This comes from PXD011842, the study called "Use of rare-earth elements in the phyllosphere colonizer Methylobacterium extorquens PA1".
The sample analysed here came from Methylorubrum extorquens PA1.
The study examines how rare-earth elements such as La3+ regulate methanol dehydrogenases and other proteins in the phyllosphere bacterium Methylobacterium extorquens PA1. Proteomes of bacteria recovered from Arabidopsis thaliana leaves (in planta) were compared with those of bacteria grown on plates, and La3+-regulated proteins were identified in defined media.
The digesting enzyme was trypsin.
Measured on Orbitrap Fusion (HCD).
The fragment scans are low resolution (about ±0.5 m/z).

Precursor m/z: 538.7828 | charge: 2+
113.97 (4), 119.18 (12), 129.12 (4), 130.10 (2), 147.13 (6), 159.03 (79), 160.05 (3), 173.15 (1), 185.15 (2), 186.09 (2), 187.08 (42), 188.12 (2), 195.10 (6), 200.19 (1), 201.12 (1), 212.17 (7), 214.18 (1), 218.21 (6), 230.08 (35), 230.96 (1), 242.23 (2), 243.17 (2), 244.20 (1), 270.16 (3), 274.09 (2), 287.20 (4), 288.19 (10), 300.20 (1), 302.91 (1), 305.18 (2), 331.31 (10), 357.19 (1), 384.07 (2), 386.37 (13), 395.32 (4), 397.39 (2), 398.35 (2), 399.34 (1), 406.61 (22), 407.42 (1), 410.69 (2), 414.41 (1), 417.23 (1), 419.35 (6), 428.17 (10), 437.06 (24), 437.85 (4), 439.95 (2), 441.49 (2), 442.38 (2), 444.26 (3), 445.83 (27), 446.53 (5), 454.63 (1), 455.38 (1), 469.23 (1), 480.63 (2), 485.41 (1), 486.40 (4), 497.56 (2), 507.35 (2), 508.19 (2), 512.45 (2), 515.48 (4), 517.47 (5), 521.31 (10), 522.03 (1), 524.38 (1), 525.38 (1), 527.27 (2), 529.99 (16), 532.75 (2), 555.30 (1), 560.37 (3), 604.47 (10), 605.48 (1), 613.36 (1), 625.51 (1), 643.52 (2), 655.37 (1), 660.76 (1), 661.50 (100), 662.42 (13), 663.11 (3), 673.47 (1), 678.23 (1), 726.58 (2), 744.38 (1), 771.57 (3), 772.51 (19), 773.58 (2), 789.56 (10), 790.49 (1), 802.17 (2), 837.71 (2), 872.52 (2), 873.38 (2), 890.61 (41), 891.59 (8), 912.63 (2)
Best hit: SVTQGSADLAK
Match confidence: 0.99
Chemical formula: C44H77N13O18; Intensity explained: 69%; Bonds covered: 8 of 10; Protein: Chaperone protein HtpG (htpG, A9W1H7); Position in protein: 476-486; Organism: Methylorubrum extorquens; Observed mass: 1075.551 Da; Order not shown by the fragments: S1-V2, A7-D8
Ions assigned:
147.13,y1
218.21,y2
331.31,y3
517.47,y5
604.47,y6
661.50,y7
789.56,y8
395.32,y8^2+
890.61,y9
445.83,y9^2+
187.08,b2
288.19,b3
560.37,b6
129.12,y1-H2O
428.17,y4-H2O
643.52,y7-H2O
771.57,y8-H2O
772.51,y8-NH3
386.37,y8-H2O^2+
872.52,y9-H2O
437.06,y9-H2O^2+
270.16,b3-H2O
398.35,b4-H2O
159.03,a2
529.99,precursor-H2O^2+
605.48,y6 iso1
662.42,y7 iso1
773.58,y8-NH3 iso1
790.49,y8 iso1
891.59,y9 iso1